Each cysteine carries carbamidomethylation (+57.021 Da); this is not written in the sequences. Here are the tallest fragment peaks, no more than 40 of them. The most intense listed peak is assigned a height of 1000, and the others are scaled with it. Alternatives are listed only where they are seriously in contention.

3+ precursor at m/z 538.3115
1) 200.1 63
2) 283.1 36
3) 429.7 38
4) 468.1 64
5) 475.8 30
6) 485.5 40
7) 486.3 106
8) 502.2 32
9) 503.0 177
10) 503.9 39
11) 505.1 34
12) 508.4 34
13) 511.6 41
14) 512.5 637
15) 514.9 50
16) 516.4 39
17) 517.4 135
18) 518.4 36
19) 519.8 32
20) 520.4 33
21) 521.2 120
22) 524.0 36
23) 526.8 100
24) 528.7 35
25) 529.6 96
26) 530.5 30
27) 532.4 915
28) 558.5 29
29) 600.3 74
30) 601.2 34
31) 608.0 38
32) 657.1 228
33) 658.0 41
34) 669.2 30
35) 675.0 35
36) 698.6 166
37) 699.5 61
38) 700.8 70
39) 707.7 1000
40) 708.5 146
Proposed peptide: AKTIIVEVNKNMPR (0.90)
Modified residues: none
Calculated mass: 1611.9130 Da
Precursor error: -0.2 ppm
Share of listed intensity explained: 52%
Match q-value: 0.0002
Observed mass: 1611.913 Da
Order not shown by the fragments: A1-K2, I4-K10, N11-R14
Fragment annotation:
ion	m/z
b(2)	200.1
b(3)-H2O	283.1
y(4)	517.4
y(4) isotope	518.4
precursor-H2O³⁺	532.4
y(11)²⁺	657.1
y(12)-H2O²⁺	698.6
y(12)²⁺	707.7

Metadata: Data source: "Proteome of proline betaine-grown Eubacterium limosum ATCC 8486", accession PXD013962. Organism(s): Eubacterium limosum. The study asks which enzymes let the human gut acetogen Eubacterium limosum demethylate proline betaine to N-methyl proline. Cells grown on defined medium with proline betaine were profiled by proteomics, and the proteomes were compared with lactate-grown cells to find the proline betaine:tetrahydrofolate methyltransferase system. For digestion, trypsin was used. Instrument = Orbitrap Fusion. Expect fragment mass errors of up to 0.5 m/z.